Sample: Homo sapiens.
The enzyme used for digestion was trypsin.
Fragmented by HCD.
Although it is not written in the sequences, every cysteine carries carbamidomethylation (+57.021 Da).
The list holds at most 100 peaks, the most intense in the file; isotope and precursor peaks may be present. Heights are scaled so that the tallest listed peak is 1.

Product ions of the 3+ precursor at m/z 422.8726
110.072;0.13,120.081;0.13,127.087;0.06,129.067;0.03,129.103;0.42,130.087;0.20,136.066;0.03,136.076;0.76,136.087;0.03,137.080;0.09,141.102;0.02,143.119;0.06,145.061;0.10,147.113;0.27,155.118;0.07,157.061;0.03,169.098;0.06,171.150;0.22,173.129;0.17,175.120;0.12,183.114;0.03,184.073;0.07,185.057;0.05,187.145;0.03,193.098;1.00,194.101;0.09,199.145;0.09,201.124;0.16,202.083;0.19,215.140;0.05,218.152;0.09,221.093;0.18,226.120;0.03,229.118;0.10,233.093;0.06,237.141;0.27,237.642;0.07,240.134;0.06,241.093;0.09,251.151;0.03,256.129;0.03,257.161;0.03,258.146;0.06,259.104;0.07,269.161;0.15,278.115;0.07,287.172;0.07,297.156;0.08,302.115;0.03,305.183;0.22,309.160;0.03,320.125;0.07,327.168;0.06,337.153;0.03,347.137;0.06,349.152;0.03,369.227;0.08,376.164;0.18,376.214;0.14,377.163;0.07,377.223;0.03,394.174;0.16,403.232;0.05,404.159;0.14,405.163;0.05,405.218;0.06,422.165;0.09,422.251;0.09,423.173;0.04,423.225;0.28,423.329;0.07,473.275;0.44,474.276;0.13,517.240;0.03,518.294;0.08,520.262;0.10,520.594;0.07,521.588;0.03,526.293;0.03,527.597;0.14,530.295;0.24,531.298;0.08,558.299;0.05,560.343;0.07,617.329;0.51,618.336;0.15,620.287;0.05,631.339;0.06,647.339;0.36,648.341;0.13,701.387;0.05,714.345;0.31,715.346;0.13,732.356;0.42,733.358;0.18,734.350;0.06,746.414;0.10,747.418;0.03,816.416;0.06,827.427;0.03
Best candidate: GYGGSIDSGPASAK - 99%
Modifications: none | Molecular formula: C53H83N15O21 | Matched intensity: 61% | Bond coverage: 9 of 13 | Protein: Disintegrin and metalloproteinase domain-containing protein 21 (ADAM21, Q9UKJ8) | Position in protein: 666-679
Assignments: y1-H2O 129.10 | y1-NH3 130.09 | Y immonium 136.08 | Y immonium isotope 137.08 | internal-PA-CO 141.10 | internal-GS 145.06 | y1 147.11 | internal-PA 169.10 | internal-GGS-H2O 184.07 | a2 193.10 | a2 isotope 194.10 | y2-NH3 201.12 | internal-GGS 202.08 | y2 218.15 | b2 221.09 | internal-GPA 226.12 | internal-ID 229.12 | y5++ 237.14 | y5++ isotope 237.64 | internal-GSI-H2O 240.13 | internal-PAS 256.13 | internal-GSI 258.15 | b3 278.12 | y3-H2O 287.17 | y3 305.18 | internal-PASA 327.17 | b5-H2O 404.16 | b5-H2O isotope 405.16 | y5 473.28 | y5 isotope 474.28 | b6-H2O 517.24 | y6 530.30 | y6 isotope 531.30 | y7 617.33 | y7 isotope 618.34 | y8-H2O 714.35 | y8-H2O isotope 715.35 | y8 732.36 | y8 isotope 733.36 | y9-H2O 827.43